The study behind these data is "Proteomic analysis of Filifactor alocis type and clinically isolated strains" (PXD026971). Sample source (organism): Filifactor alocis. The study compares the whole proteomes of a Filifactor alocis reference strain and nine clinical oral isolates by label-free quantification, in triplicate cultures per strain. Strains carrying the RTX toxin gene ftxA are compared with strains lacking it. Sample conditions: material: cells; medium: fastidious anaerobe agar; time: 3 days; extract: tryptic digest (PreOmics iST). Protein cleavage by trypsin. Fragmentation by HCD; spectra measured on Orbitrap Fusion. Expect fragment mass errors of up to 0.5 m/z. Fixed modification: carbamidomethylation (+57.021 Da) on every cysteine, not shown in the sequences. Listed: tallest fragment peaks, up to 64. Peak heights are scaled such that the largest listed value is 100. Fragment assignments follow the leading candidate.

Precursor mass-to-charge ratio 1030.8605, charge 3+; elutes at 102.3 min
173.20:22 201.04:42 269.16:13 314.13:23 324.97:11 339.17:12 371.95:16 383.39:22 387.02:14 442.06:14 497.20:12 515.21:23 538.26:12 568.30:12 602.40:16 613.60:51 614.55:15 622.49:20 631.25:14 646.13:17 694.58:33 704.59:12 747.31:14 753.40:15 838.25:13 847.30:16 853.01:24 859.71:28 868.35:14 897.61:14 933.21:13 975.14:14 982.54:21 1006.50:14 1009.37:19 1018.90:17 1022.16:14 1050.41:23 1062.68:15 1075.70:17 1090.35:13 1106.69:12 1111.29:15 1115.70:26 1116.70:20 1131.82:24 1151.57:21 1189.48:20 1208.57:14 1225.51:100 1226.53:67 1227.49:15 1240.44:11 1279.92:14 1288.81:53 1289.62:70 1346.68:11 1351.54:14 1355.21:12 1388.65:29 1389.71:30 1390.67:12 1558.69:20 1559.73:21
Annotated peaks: y(10) = 1225.51, y(23)++ = 1288.81, y(10)++ = 613.60, b(2) = 201.04, y(19)-H2O+++ or y(11)++ = 694.58, y(11) = 1388.65, y(23)+++ = 859.71, y(20)++ = 1131.82, b(5) = 515.21, y(19)++ = 1050.41, b(3) = 314.13, y(13) isotope = 1559.73, y(13) = 1558.69, y(6) = 753.40, y(7) = 868.35, b(25)++ = 1351.54, y(10)-NH3 = 1208.57, y(24)+++ = 897.61, b(5)-H2O = 497.20, y(22)++ = 1240.44
Top candidate: SLISNPGCYPTASALGLYPFIDNHLIEK (highly likely, 90%)
PTMs: only the fixed ones; Elemental formula: C141H216N34O42S; Precursor error: +2.1 ppm; Bond coverage: 13 of 27; Species: Filifactor alocis; Residues the ladder does not order: S1-L2, G7-C8, P10-L15, G16-L17, P19-I21, N23-L25, I26-K28